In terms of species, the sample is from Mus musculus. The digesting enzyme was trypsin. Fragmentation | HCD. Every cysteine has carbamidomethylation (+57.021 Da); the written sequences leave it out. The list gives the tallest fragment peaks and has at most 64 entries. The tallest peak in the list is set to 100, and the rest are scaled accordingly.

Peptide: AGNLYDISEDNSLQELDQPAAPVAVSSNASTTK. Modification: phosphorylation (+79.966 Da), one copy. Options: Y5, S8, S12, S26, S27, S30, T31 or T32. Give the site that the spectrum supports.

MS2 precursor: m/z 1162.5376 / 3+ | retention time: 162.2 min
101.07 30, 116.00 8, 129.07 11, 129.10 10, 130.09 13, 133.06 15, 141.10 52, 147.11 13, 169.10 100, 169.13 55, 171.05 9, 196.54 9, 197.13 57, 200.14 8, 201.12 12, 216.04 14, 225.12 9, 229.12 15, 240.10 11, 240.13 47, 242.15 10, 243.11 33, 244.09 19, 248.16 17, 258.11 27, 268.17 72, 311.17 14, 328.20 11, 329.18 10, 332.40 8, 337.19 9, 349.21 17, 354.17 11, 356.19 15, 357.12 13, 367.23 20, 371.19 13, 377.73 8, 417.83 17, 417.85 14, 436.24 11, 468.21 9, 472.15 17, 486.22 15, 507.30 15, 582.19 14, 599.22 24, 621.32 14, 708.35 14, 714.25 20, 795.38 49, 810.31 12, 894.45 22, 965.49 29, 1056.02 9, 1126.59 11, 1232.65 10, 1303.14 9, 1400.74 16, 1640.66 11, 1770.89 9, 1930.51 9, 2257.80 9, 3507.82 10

So it is Y5: AGNLY[+79.9663]DISEDNSLQELDQPAAPVAVSSNASTTK. The assignment to Y5 agrees with b5 at 599.22 and b6 at 714.25, while the assignment to S8 does not. The modification must be on Y5, not on S12, to fit b5 at 599.22 and b6 at 714.25. Take b5 at 599.22, y8 at 795.38 and y10 at 965.49: this evidence fits Y5 and not S26.

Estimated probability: 0.99
Peak annotations:
147.11 → y1
248.16 → y2
349.21 → y3
436.24 → y4
621.32 → y6
708.35 → y7
795.38 → y8
894.45 → y9
965.49 → y10
1232.65 → y13
1400.74 → y15
129.07 → b2
243.11 → b3
356.19 → b4
599.22 → b5
714.25 → b6
129.10 → y1-H2O
130.09 → y1-NH3
582.19 → b5-NH3
810.31 → b7-NH3
101.07 → a2
328.20 → a4
240.13 → internal-PAA
268.17 → internal-APV
311.17 → internal-SLQ-H2O
329.18 → internal-SLQ
337.19 → internal-PAAP
367.23 → internal-PVAV
371.19 → internal-LQE
472.15 → internal-LY[+79.9663]D
486.22 → internal-QELD
507.30 → internal-PAAPVA
216.04 → immonium Y(ph)